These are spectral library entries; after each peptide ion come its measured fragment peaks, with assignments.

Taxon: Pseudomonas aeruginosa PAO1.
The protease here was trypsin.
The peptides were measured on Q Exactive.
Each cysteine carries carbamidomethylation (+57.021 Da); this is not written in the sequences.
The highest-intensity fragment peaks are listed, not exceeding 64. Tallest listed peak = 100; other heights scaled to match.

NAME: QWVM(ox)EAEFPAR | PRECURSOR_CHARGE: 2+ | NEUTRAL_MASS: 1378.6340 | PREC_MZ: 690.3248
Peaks
  158.092,23 "y1-NH3"
  159.092,15 "W immonium"
  169.097,17 "PA internal"
  173.128,15
  175.119,95 "y1"
  186.124,23
  201.122,16
  214.119,19
  226.119,16
  269.139,32
  270.123,49
  277.084,18 "M(ox)E internal"
  287.149,78 "a2"
  297.134,55 "b2-H2O"
  326.182,30 "y3-NH3"
  343.207,56 "y3"
  397.189,22 "b3-NH3"
  490.276,83 "y4"
  491.273,17
  569.812,29
  619.321,52 "y5"
  649.319,23
  649.829,24
  681.825,28
  682.340,60
  709.382,20
  819.400,83 "y7"
  820.388,22
  852.422,63
  867.463,26
  902.432,100 "y8-CH4SO"
  966.434,64 "y8"
  1001.503,76 "y9-CH4SO"
END
Certainty: 0.99